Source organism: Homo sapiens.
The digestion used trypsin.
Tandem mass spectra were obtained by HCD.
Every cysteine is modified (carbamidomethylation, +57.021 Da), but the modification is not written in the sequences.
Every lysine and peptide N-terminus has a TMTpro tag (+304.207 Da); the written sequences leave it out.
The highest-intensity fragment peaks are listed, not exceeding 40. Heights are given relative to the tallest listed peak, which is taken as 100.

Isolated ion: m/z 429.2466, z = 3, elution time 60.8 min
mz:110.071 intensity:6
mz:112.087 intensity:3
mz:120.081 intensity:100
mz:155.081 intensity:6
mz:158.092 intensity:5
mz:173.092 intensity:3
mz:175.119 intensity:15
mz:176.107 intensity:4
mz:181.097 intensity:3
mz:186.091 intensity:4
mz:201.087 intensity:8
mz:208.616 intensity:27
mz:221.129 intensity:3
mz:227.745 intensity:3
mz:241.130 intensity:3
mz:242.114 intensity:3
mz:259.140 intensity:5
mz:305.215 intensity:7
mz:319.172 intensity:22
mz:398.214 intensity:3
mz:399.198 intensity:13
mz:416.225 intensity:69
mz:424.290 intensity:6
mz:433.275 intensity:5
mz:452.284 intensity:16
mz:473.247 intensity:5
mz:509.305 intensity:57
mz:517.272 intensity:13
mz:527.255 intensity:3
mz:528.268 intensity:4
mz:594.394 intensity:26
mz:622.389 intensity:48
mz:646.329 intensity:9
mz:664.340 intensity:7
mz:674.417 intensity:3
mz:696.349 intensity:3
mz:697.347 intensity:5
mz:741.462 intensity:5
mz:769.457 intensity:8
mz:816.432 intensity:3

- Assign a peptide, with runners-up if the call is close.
  FGLFTPGSR
How sure: 0.99

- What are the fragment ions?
  112.087 [imm(R-NH3)], 120.081 [imm(F)], 155.081 [internal PG], 158.092 [y1-NH3], 175.119 [y1], 208.616 [y4^2], 242.114 [internal PGS], 259.140 [y5^2], 305.215 [cleaved tag], 319.172 [y3], 398.214 [y4-H2O], 399.198 [y4-NH3], 416.225 [y4], 424.290 [a1], 452.284 [b1], 509.305 [b2], 517.272 [y5], 594.394 [a3], 622.389 [b3], 646.329 [y6-H2O], 664.340 [y6], 741.462 [a4], 769.457 [b4], 816.432 [y8-H2O]

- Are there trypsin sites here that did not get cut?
  No missed sites.